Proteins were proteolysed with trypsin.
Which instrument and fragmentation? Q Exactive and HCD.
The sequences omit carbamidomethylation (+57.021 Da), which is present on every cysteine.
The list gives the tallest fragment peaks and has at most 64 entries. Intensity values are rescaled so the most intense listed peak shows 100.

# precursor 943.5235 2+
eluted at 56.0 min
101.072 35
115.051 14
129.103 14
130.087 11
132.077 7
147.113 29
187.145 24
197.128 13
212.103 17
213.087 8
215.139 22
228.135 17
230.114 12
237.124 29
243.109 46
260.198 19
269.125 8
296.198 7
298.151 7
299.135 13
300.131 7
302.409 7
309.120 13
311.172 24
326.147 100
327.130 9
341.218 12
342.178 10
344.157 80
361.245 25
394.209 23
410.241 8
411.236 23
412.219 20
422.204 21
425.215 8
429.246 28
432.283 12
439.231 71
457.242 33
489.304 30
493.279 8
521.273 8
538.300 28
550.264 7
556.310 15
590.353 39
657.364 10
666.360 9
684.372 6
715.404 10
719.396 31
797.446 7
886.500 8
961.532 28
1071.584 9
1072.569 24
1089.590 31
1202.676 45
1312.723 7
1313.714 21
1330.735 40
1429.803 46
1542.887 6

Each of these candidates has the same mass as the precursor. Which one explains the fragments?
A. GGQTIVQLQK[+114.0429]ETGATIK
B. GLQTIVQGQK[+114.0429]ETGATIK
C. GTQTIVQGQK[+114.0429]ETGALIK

Option A: GGQTIVQLQK[+114.0429]ETGATIK.

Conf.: 0.99
Peak identities:
326.147  b4-H2O
344.157  b4
439.231  b5-H2O
1429.803  y12
243.109  b3
1202.676  y10
1330.735  y11
590.353  y6
101.072  imm Q
457.242  b5
719.396  y7
1089.590  y9
489.304  y5
147.113  y1
538.300  b6-H2O
961.532  y8
429.246  a5
361.245  y3
187.145  TI-CO internal
1072.569  y9-NH3
215.139  TI internal
1313.714  y11-NH3
260.198  y2
228.135  VQ internal
212.103  QT-H2O internal
556.310  b6
129.103  y1-H2O
115.051  b2
197.128  TI-H2O internal
230.114  QT internal
341.218  IVQ internal
432.283  y4
130.087  y1-NH3
715.404  y12++
657.364  y11-NH3++
1071.584  y9-H2O
327.130  b4-NH3
666.360  b7-H2O
886.500  y15++
1312.723  y11-H2O
797.446  b8
1542.887  y13
684.372  b7